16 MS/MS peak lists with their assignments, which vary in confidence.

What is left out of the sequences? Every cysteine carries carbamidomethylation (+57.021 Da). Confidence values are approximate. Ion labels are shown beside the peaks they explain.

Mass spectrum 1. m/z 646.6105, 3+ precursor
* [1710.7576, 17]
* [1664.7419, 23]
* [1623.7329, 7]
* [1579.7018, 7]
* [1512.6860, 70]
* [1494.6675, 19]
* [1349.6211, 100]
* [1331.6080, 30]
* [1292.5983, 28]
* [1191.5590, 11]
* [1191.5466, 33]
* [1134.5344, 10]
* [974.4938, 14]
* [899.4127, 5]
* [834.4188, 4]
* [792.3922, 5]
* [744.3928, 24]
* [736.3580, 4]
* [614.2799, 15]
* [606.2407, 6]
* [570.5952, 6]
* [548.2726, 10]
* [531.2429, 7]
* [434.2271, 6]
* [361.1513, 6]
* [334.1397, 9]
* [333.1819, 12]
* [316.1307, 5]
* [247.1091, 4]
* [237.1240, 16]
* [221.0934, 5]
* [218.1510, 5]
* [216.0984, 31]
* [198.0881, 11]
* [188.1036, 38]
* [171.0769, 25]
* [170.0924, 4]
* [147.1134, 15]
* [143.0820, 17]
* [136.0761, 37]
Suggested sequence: unidentified

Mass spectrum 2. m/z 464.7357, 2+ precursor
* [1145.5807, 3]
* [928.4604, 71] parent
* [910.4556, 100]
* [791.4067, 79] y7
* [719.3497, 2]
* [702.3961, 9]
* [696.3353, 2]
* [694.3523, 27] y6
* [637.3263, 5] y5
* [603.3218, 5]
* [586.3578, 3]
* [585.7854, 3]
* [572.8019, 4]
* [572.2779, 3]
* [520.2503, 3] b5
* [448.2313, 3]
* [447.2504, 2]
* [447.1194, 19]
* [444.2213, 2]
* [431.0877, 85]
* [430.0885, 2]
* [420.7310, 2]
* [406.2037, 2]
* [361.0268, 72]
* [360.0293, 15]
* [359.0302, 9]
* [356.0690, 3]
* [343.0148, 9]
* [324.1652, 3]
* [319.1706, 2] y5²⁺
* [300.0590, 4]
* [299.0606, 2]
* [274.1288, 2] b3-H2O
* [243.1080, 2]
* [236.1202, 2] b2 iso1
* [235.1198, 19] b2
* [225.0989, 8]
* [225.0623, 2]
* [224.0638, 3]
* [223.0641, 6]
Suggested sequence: HPGEVFSR, 85%

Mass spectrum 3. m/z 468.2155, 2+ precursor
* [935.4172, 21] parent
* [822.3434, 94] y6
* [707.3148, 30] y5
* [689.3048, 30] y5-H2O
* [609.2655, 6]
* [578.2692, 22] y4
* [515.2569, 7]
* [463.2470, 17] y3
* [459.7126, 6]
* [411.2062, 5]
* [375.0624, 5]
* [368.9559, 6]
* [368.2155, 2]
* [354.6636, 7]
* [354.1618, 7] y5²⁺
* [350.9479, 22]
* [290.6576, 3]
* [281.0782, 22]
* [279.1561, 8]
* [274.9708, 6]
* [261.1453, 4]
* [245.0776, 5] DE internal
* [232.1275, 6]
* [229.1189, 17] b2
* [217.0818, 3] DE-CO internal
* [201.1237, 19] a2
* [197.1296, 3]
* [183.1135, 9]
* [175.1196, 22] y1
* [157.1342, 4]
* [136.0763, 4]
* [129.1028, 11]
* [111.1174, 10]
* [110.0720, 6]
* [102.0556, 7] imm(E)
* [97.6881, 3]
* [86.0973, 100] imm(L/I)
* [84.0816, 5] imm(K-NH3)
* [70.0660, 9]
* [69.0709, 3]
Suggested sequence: LDEDCKR, 95%

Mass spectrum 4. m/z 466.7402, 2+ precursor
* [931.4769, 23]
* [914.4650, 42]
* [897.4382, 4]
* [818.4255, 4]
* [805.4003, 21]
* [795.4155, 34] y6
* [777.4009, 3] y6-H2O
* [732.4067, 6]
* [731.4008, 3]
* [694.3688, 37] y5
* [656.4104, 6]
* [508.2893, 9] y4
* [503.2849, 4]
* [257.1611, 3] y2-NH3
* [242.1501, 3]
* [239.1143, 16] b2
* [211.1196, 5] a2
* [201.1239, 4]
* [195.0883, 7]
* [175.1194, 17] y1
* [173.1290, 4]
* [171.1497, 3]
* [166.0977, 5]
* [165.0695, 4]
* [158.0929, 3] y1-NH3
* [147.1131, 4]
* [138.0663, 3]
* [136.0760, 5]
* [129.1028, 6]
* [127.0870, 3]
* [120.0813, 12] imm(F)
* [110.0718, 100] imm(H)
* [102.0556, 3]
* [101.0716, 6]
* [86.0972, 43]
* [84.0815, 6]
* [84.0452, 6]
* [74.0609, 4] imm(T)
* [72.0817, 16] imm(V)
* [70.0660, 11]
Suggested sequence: HTWSFVR, 90%

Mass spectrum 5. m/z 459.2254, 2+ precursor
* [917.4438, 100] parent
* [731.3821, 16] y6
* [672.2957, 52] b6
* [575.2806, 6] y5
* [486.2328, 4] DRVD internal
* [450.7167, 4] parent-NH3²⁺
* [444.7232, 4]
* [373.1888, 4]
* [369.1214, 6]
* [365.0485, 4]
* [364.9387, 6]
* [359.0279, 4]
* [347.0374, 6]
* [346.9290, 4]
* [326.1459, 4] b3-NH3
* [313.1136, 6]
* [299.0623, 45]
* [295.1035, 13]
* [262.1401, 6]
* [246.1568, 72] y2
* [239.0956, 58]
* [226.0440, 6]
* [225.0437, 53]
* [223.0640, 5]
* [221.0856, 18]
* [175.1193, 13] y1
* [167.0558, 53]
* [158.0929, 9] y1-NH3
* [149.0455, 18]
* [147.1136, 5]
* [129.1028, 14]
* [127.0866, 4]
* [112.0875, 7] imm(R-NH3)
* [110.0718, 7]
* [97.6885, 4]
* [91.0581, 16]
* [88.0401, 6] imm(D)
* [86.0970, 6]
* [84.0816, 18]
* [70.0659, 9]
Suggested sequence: ADRVDDAR, 90%

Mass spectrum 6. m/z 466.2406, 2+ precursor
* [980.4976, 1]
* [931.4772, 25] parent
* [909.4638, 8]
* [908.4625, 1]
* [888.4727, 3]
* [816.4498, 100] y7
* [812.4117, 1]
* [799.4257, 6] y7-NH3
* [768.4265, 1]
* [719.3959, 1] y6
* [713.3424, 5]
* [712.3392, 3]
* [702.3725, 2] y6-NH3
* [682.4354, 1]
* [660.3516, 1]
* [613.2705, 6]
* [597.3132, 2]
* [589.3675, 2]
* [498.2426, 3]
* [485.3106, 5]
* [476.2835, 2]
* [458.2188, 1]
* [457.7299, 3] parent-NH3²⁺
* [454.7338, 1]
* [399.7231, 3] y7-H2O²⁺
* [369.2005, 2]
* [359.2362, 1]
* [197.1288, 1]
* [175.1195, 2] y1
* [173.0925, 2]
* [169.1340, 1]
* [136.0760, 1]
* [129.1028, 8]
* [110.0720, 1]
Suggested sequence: DPSGRFPR, 60%

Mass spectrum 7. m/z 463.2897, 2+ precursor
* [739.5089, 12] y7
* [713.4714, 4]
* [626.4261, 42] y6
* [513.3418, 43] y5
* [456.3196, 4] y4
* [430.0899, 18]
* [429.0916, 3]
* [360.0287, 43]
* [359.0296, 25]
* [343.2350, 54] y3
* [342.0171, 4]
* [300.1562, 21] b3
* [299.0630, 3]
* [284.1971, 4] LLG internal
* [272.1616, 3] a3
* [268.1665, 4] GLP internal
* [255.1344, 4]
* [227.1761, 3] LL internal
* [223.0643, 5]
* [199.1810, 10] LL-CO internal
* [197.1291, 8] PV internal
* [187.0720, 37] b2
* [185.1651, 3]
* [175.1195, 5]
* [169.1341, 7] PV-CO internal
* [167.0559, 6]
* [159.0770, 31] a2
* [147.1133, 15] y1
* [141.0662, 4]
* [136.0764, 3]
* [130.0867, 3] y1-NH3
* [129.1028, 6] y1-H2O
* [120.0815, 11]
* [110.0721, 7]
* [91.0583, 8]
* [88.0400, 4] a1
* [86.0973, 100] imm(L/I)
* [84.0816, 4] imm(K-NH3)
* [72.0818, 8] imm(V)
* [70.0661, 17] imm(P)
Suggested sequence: DALLGLPVK, 95%

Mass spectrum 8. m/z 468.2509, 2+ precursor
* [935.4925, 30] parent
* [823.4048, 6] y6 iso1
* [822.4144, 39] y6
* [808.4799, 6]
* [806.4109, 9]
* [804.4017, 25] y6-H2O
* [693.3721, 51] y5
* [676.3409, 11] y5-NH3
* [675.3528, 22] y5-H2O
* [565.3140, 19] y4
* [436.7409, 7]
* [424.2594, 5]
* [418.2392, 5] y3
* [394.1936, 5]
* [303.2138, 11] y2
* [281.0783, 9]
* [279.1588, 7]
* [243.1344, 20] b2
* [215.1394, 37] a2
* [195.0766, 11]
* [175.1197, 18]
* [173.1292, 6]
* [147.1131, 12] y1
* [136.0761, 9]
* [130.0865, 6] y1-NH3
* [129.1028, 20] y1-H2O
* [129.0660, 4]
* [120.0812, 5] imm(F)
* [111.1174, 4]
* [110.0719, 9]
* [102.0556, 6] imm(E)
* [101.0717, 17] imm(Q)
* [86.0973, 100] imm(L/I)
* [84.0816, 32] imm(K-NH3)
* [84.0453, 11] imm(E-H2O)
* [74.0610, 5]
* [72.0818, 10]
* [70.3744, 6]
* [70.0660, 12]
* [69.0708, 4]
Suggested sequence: IEQFDRK, 98%

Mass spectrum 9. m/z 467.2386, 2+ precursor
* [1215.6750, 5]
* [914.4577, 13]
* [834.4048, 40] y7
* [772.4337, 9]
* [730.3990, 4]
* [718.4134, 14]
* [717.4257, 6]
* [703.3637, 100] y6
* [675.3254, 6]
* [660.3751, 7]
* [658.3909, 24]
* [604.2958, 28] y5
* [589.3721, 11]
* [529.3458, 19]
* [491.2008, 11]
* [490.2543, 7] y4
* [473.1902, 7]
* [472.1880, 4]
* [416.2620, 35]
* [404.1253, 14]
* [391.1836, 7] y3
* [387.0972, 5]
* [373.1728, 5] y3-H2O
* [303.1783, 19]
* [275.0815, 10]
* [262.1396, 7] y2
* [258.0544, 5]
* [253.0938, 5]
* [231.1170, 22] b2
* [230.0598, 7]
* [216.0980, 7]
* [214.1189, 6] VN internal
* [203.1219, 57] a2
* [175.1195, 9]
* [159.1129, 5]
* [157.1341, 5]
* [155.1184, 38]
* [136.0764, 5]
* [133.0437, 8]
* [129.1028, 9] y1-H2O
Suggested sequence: VMVNVEDK, 98%

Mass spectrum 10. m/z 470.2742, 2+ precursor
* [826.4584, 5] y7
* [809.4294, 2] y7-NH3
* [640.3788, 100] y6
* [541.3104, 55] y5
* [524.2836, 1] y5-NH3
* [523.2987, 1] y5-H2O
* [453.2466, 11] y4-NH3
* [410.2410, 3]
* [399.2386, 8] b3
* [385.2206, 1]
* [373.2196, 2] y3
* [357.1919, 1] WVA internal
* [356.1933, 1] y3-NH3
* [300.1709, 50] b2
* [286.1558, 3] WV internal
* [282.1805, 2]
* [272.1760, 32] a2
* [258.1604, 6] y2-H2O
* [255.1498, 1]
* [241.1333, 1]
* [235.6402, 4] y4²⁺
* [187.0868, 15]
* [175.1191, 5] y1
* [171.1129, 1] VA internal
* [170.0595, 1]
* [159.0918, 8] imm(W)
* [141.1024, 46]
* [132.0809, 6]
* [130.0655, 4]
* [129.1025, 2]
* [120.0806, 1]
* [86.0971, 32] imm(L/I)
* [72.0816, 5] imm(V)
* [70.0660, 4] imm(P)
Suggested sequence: LWVAPPTR, 95%

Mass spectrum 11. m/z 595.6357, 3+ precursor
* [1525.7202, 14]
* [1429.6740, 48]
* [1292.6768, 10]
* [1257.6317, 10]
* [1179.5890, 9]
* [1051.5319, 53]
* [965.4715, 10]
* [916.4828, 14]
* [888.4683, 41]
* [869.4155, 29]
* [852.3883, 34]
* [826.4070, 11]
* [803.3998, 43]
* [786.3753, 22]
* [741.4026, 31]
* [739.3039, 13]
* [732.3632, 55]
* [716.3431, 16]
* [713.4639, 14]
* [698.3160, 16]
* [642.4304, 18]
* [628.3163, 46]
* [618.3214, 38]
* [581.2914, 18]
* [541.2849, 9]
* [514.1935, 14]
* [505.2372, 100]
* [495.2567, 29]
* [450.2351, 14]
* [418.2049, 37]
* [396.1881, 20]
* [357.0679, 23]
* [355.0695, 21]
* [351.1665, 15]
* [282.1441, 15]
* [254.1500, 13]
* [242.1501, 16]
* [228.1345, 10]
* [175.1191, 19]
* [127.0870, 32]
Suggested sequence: unassigned

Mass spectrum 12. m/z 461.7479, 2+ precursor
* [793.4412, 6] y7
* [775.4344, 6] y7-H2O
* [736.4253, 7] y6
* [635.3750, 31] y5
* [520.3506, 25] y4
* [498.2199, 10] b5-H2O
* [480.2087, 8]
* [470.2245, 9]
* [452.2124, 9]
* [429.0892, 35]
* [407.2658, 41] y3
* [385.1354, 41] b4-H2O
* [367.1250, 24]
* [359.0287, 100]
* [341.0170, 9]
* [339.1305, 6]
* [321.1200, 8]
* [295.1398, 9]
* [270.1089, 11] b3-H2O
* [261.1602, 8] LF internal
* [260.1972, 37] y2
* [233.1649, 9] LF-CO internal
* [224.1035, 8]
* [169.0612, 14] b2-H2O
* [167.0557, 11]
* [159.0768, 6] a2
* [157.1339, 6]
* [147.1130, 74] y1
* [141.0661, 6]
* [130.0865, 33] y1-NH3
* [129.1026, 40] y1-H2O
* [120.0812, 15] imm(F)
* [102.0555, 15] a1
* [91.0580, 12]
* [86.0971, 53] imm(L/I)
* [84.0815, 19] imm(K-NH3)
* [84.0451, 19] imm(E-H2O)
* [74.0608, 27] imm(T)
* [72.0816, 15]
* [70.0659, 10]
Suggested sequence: EGTDLFLK, 99%

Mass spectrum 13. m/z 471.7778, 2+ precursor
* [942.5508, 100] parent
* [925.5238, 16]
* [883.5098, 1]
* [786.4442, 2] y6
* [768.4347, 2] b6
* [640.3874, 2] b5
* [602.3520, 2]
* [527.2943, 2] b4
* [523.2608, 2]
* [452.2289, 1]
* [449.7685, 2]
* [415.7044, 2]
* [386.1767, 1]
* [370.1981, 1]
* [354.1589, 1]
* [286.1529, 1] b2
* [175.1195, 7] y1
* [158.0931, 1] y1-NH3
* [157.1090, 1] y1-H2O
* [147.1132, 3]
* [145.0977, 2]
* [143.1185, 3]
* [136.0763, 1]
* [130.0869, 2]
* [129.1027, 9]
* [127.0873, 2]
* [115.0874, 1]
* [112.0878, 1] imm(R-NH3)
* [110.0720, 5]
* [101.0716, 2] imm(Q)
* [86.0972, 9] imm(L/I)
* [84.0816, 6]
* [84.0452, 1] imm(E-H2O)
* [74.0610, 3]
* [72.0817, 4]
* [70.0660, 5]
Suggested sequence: REQIIQR, 45%; REQVAALR, 40%

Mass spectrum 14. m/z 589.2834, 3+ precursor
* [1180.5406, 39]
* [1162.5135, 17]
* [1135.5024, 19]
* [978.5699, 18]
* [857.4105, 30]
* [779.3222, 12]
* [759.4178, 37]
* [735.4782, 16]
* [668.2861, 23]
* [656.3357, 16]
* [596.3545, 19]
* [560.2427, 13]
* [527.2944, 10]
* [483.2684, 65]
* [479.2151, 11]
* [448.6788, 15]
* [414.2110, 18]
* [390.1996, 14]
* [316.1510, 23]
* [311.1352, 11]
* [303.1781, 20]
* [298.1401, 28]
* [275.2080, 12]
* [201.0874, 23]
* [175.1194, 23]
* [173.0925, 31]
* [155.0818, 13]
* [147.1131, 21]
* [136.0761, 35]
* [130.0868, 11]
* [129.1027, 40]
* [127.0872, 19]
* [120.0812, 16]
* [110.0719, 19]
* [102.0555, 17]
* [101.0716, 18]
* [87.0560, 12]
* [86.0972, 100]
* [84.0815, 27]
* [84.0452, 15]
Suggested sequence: no reliable match

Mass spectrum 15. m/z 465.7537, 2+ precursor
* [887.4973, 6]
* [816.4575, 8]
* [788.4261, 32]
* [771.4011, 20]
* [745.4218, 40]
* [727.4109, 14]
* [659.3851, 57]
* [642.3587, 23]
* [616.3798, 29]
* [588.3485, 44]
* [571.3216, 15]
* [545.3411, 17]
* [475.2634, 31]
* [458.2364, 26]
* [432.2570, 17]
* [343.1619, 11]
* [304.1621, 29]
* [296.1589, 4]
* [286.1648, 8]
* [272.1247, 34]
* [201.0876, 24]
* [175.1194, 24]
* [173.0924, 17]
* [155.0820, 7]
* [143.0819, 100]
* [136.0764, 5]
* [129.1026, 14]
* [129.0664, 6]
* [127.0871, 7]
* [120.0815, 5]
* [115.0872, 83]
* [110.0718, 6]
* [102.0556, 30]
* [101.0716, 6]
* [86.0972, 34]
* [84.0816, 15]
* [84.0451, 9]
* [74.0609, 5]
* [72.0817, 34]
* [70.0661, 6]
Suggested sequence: not identified

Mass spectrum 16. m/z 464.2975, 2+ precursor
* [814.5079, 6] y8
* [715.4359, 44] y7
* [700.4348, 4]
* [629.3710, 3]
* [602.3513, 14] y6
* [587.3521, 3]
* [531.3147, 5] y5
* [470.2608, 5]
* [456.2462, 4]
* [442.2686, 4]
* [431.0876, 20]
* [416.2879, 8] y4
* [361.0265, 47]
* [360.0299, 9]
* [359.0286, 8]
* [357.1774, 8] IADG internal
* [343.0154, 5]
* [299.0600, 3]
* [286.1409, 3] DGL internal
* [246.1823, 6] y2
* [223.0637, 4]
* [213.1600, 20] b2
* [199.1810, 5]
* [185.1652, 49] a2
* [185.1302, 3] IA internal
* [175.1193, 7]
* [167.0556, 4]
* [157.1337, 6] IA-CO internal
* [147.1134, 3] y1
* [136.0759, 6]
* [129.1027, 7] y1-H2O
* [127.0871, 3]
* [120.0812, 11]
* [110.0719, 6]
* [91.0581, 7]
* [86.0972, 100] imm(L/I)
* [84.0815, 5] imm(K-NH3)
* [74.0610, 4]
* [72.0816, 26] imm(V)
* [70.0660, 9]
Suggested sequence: IVIADGLVK, 98%

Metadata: The sample was sourced from Enterobacter cloacae. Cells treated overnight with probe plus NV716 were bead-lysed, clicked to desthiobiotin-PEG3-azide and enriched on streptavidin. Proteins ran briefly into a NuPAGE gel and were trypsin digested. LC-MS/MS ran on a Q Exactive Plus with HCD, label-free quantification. Cleaved with trypsin. These spectra were measured on Q Exactive Plus. Charge deconvolution was applied to those fragments whose charge was readable.